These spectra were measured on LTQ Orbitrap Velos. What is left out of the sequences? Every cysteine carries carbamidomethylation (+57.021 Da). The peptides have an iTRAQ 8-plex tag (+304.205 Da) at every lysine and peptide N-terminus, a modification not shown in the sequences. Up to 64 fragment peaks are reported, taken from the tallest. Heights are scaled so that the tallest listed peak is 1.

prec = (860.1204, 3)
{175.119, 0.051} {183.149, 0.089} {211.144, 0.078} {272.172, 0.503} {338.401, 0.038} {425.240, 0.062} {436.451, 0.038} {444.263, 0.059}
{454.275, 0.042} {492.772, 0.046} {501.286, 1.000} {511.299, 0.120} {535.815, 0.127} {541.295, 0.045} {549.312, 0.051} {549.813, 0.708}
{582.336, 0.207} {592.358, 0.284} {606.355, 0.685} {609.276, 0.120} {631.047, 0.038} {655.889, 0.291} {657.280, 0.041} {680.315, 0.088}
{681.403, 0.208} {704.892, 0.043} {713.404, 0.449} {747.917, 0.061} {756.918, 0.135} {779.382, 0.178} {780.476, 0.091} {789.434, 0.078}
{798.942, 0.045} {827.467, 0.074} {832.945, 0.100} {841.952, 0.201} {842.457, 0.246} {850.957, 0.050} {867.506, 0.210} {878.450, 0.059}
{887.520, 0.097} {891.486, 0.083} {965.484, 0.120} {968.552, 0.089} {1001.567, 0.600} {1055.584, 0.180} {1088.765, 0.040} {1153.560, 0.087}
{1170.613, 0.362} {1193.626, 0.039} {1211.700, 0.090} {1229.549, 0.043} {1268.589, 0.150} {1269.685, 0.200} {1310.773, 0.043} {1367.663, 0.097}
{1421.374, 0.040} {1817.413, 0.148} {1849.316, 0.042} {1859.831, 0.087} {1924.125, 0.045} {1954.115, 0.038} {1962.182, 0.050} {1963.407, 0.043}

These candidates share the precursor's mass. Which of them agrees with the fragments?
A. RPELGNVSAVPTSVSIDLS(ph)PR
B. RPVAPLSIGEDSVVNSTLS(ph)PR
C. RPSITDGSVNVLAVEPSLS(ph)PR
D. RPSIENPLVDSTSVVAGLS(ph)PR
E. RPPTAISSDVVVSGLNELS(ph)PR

D
Matching b and y ions: 3 for A, 2 for B, 2 for C, 22 for D and 3 for E.

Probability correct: 99%
Fragment annotation: 175.12: y(1)+ | 183.15: internal PL-CO | 211.14: internal PL | 272.17: y(2)+ | 425.24: internal PLVD | 444.26: b(5)++ | 454.28: y(4)-H3PO4+ | 492.77: b(6)-NH3++ | 501.29: b(6)++ | 511.30: y(5)-H3PO4+ | 541.30: b(7)-NH3++ | 549.81: b(7)++ | 582.34: y(6)-H3PO4+ | 606.36: b(8)++ | 609.28: y(5)+ | 655.89: b(9)++ | 680.32: y(6)+ | 681.40: y(7)-H3PO4+ | 704.89: b(10)-NH3++ | 713.40: b(10)++ | 747.92: b(11)-H2O++ | 756.92: b(11)++ | 779.38: y(7)+ | 780.48: y(8)-H3PO4+ | 827.47: precursor-H3PO4+++ | 841.95: b(13)-H2O++ | 842.46: b(13)-H2O++ isotope | 850.96: b(13)++ | 867.51: y(9)-H3PO4+ | 878.45: y(8)+ | 887.52: b(5)+ | 891.49: b(14)-H2O++ | 965.48: y(9)+ | 968.55: y(10)-H3PO4+ | 1001.57: b(6)+ | 1055.58: y(11)-H3PO4+ | 1153.56: y(11)+ | 1170.61: y(12)-H3PO4+ | 1193.63: b(20)-H2O++ | 1211.70: b(8)+ | 1268.59: y(12)+ | 1269.69: y(13)-H3PO4+ | 1310.77: b(9)+ | 1367.66: y(13)+